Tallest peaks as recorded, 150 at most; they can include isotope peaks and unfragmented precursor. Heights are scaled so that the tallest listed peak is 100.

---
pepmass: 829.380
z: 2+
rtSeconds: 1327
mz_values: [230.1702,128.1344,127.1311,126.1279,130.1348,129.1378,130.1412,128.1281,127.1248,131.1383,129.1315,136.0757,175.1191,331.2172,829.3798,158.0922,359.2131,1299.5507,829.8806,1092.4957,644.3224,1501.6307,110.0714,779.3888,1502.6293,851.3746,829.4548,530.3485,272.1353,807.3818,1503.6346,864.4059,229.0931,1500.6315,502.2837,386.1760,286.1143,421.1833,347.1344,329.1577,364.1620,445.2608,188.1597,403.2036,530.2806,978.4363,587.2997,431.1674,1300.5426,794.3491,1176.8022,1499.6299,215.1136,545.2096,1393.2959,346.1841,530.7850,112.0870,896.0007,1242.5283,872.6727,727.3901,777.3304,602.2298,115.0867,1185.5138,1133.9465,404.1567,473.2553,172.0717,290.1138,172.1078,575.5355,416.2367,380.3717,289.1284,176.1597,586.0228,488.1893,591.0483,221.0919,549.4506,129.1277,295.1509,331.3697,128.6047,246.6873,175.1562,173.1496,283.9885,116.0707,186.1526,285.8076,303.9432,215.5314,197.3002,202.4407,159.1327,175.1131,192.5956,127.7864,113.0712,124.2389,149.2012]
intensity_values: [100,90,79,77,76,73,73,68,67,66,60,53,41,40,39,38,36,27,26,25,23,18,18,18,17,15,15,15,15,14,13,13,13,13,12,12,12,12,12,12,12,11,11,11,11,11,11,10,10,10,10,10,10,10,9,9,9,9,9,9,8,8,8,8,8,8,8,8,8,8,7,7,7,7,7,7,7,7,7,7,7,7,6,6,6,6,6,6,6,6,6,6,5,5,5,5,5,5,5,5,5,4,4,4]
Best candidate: [+229.1629]-EGGGGGYGGGGGYGGGGR
Confidence: 99%
Alternatives: nothing close
Modified residues: a TMT 6/10/11-plex tag on the N-terminus | Theoretical neutral mass: 1656.7443 Da | Share of listed intensity explained: 75% | Backbone bonds with an ion: 13 of 17 | Precursor neutral mass: 1656.745 Da
Peak identities: 112.09 -> imm. R-NH3, 126.13 -> reporter ion, 127.12 -> reporter ion, 127.13 -> reporter ion, 128.13 -> reporter ion, 128.13 -> reporter ion, 129.13 -> reporter ion, 129.13 -> reporter ion, 129.14 -> reporter ion, 130.13 -> reporter ion, 130.14 -> reporter ion, 131.14 -> reporter ion, 136.08 -> imm. Y, 158.09 -> y1-NH3, 172.07 -> GGG internal, 175.12 -> y1, 215.11 -> y2-NH3, 221.09 -> GY internal, 229.09 -> GGGG internal, 230.17 -> cleaved tag, 272.14 -> y3-NH3, 329.16 -> y4-NH3, 331.22 -> a1, 346.18 -> y4, 359.21 -> b1, 386.18 -> y5-NH3, 403.20 -> y5, 416.24 -> b2, 445.26 -> a3, 473.26 -> b3, 502.28 -> a4, 530.28 -> b4, 587.30 -> b5, 644.32 -> b6, 777.33 -> y10-NH3, 779.39 -> a7, 794.35 -> y10, 807.38 -> b7, 829.38 -> precursor^2+, 829.88 -> precursor^2+ 13C, 851.37 -> y11, 864.41 -> b8, 978.44 -> b10, 1092.50 -> b12, 1185.51 -> y15, 1242.53 -> y16, 1299.55 -> y17

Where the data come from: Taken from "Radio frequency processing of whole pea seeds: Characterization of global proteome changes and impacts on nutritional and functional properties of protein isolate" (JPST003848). Organism: Lathyrus oleraceus subsp. oleraceus. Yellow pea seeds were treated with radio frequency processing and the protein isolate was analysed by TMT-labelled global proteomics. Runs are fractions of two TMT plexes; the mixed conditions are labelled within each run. Experimental condition: material: seed protein isolate. Digestion was done with trypsin. The fragmentation method was HCD, and the measurements were made on Q Exactive.